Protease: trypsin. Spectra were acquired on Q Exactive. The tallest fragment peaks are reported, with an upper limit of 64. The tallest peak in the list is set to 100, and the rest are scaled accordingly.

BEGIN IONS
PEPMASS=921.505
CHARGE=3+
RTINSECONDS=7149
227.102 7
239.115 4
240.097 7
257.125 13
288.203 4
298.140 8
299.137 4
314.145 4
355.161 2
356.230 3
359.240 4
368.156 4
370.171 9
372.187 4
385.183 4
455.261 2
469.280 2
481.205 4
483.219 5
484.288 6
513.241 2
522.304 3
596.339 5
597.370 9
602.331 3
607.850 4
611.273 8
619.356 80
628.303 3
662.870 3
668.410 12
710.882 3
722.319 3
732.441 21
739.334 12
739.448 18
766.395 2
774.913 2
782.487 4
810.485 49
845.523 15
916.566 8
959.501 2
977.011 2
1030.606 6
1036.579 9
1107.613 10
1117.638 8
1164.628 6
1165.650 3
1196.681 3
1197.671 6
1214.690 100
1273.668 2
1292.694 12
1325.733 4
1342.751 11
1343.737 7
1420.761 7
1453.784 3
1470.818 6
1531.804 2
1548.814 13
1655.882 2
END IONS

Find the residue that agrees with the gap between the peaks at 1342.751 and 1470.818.
Observed 128.067, residue mass 128.059, matched to glutamine (Q).

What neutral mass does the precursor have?
Computed: 2761.493 Da. Method: (m/z − 1.00728) × 3.

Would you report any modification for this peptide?
None to report.

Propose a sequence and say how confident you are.
KAGVGALAAAPEAGQQQPSNALLPYALR - high

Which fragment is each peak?
288.203 y2; 359.240 y3; 522.304 y4; 619.356 y5; 732.441 y6; 845.523 y7; 916.566 y8; 1030.606 y9; 1117.638 y10; 1214.690 y11; 607.850 y11^2; 1342.751 y12; 1470.818 y13; 1655.882 y15; 977.011 y18^2; 356.230 b4; 484.288 b6; 597.370 b7; 668.410 b8; 739.448 b9; 810.485 b10; 1036.579 b12; 1107.613 b13; 1164.628 b14; 1292.694 b15; 1420.761 b16; 710.882 b16^2; 1548.814 b17; 774.913 b17^2; 959.501 b21^2; 602.331 y5-17; 1196.681 y11-18; 1197.671 y11-17; 1325.733 y12-17; 662.870 y12-18^2; 1453.784 y13-17; 1273.668 y26-17^2; 1531.804 b17-17; 766.395 b17-17^2; 782.487 a10; 227.102 internal-PE; 257.125 internal-QQ; 298.140 internal-APE; 299.137 internal-PSN; 314.145 internal-GQQ; 355.161 internal-PEAG; 370.171 internal-PSNA; 385.183 internal-QQQ; 483.219 internal-PEAGQ; 596.339 internal-PSNALL

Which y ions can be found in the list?
y2, y3, y4, y5, y6, y7, y8, y9, y10, y11, y12, y13, y15 and y18.

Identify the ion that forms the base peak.
The ion observed at m/z 1214.690 is y11. It represents the last 11 residues (PSNALLPYALR), charge 1+.